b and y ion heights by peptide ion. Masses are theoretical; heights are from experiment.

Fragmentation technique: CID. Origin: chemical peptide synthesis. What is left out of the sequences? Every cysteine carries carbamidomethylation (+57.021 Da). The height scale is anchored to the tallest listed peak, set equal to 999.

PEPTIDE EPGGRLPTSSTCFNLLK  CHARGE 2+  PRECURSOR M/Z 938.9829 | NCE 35
341.146	24	b4
373.281	187	y3
448.235	5	b9^2+
487.324	137	y4
497.247	143	b5
535.271	34	y9^2+
542.275	21	b11^2+
585.795	15	y10^2+
610.331	180	b6
622.290	21	b12^2+
634.321	141	y11^2+
634.392	141	y5
690.863	65	y12^2+
695.825	38	b13^2+
707.383	38	b7
752.846	298	b14^2+
768.914	42	y13^2+
794.423	109	y6
797.424	117	y14^2+
808.431	124	b8
809.388	552	b15^2+
825.935	999	y15^2+
865.930	753	b16^2+
895.463	406	b9
895.471	406	y7
982.495	231	b10
982.503	231	y8
1069.535	114	y9
1083.543	81	b11
1170.582	24	y10
1243.574	106	b12
1267.635	389	y11
1380.719	161	y12
1390.642	109	b13
1504.685	128	b14
1536.820	13	y13
1593.842	23	y14
1617.769	148	b15
1730.853	155	b16
1747.916	6	y16

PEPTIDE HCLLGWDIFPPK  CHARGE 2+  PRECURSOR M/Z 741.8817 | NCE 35
244.166	111	y2
298.097	368	b2
341.218	672	y3
384.187	43	b6^2+
411.181	142	b3
480.253	52	y8^2+
488.287	173	y4
498.242	68	b8^2+
524.265	766	b4
581.286	118	b5
593.337	71	y10^2+
601.371	227	y5
620.303	72	b10^2+
673.352	181	y11^2+
716.398	210	y6
767.366	163	b6
882.393	323	b7
902.477	151	y7
959.499	752	y8
995.477	187	b8
1072.583	462	y9
1142.545	999	b9
1185.667	741	y10
1239.598	95	b10
1336.651	52	b11
1345.697	271	y11

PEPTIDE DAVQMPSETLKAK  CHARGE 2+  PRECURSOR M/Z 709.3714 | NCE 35
218.150	15	y2
286.140	93	b3
345.213	1	y6^2+
346.245	20	y3
414.198	75	b4
437.256	12	y8^2+
459.329	12	y4
502.776	9	y9^2+
545.239	132	b5
560.377	40	y5
566.805	120	y10^2+
600.800	3	b11^2+
616.339	158	y11^2+
636.319	5	b12^2+
642.292	8	b6
651.858	166	y12^2+
689.419	11	y6
729.324	2	b7
776.451	34	y7
858.366	22	b8
873.504	999	y8
959.414	8	b9
1004.544	364	y9
1072.498	19	b10
1132.603	131	y10
1200.593	6	b11
1231.672	7	y11
1271.630	48	b12

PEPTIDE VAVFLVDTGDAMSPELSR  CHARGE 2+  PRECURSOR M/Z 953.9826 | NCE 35
270.181	9	b3
375.235	43	y3
417.250	23	b4
503.237	5	y9^2+
504.278	54	y4
530.334	178	b5
582.272	22	y11^2+
601.330	811	y5
629.402	155	b6
639.785	27	y12^2+
688.362	999	y6
689.319	159	y13^2+
744.429	102	b7
745.861	46	y14^2+
819.396	421	y15^2+
819.403	421	y7
845.477	209	b8
868.930	85	y16^2+
890.440	221	y8
902.498	129	b9
1005.467	187	y9
1017.525	125	b10
1062.488	404	y10
1088.562	344	b11
1163.536	195	y11
1219.603	655	b12
1278.563	417	y12
1306.635	439	b13
1377.631	275	y13
1403.688	29	b14
1490.716	68	y14
1532.730	33	b15
1637.784	26	y15
1645.814	26	b16
1732.846	30	b17
1736.852	5	y16

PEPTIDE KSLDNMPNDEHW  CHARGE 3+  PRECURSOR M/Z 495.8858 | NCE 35
205.097	11	y1
216.134	3	b2
222.626	1	b4^2+
236.103	1	y3^2+
279.648	7	b5^2+
293.616	7	y4^2+
329.218	8	b3
342.156	7	y2
345.168	71	b6^2+
350.638	1	y5^2+
393.694	23	b7^2+
399.164	999	y6^2+
444.245	18	b4
450.716	51	b8^2+
464.685	82	y7^2+
471.199	36	y3
508.229	19	b9^2+
521.706	9	y8^2+
558.288	368	b5
572.751	2	b10^2+
579.219	18	y9^2+
586.226	88	y4
635.761	11	y10^2+
641.280	15	b11^2+
679.278	15	y11^2+
689.329	541	b6
700.269	110	y5
786.381	4	b7
797.321	571	y6
900.424	3	b8
928.362	1	y7
1015.451	1	b9
1042.405	1	y8
1157.432	1	y9
1281.553	1	b11

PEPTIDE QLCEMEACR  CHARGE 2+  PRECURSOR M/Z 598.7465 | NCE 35
175.119	64	y1
242.150	110	b2
268.118	7	y4^2+
335.150	375	y2
398.160	22	y6^2+
402.181	67	b3
406.187	862	y3
478.175	469	y7^2+
531.223	40	b4
535.229	999	y4
662.264	44	b5
666.270	675	y5
791.306	73	b6
795.312	465	y6
862.343	49	b7
955.343	492	y7
1022.374	55	b8
1068.427	20	y8

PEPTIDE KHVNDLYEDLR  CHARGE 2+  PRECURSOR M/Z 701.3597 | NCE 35
266.161	13	b2
288.203	272	y2
348.172	5	y5^2+
354.195	2	b6^2+
365.230	17	b3
403.230	20	y3
462.227	5	y7^2+
479.272	4	b4
500.248	4	b8^2+
519.249	8	y8^2+
532.273	12	y4
594.299	43	b5
614.304	5	b10^2+
637.312	999	y10^2+
695.336	28	y5
707.383	6	b6
808.420	63	y6
870.447	13	b7
923.447	21	y7
999.489	16	b8
1037.490	96	y8
1114.516	278	b9
1136.558	119	y9
1227.600	9	b10
1273.617	33	y10

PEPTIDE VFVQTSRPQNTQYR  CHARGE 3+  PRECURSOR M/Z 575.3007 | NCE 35
175.119	7	y1
247.144	192	b2
284.148	1	y4^2+
338.182	88	y2
341.169	3	y5^2+
346.213	59	b3
405.199	2	y6^2+
409.730	23	b7^2+
453.725	52	y7^2+
458.256	5	b8^2+
466.241	4	y3
474.271	34	b4
522.285	9	b9^2+
575.292	1	y9^2+
575.319	1	b5
579.307	1	b10^2+
625.815	223	y10^2+
662.351	33	b6
681.331	125	y5
689.845	572	y11^2+
693.860	23	b12^2+
739.379	999	y12^2+
775.392	11	b13^2+
809.390	5	y6
812.913	91	y13^2+
818.452	16	b7
906.443	63	y7
915.505	1	b8
1149.576	1	y9
1258.654	1	b11

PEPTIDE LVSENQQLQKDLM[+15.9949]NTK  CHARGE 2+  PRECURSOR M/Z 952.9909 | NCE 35
300.192	13	b3
362.203	99	y3
429.234	22	b4
497.255	14	y8^2+
509.239	127	y4
543.277	52	b5
622.323	387	y5
642.333	26	b11^2+
671.336	60	b6
681.856	32	y11^2+
698.875	43	b12^2+
737.350	364	y6
738.877	314	y12^2+
772.393	41	b13^2+
799.394	93	b7
803.399	119	y13^2+
829.414	102	b14^2+
846.915	819	y14^2+
865.445	289	y7
879.938	170	b15^2+
896.449	160	y15^2+
912.479	999	b8
993.503	200	y8
1040.537	97	b9
1106.587	318	y9
1168.632	105	b10
1234.646	142	y10
1283.659	722	b11
1362.705	92	y11
1396.743	286	b12
1476.748	55	y12
1543.778	112	b13
1605.790	11	y13
1657.821	31	b14
1692.822	41	y14
1758.869	17	b15

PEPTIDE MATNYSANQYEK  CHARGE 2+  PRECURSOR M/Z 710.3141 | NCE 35
203.085	6	b2
276.155	44	y2
304.133	44	b3
418.175	45	b4
420.198	3	y7^2+
439.219	179	y3
501.730	8	y8^2+
558.751	12	y9^2+
567.277	88	y4
581.239	246	b5
609.275	427	y10^2+
644.794	73	y11^2+
668.271	44	b6
681.320	251	y5
739.308	49	b7
752.357	306	y6
839.389	999	y7
853.351	24	b8
981.409	50	b9
1002.453	331	y8
1116.496	170	y9
1144.473	35	b10
1217.543	131	y10
1273.515	83	b11
1288.580	23	y11

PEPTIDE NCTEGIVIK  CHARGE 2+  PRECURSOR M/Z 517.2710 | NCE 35
147.113	8	y1
260.197	65	y2
275.081	404	b2
359.265	198	y3
376.129	30	b3
380.234	4	y7^2+
460.250	208	y8^2+
472.349	45	y4
505.171	113	b4
529.371	159	y5
562.193	11	b5
658.413	254	y6
675.277	51	b6
759.461	999	y7
774.345	42	b7
887.429	76	b8
919.492	12	y8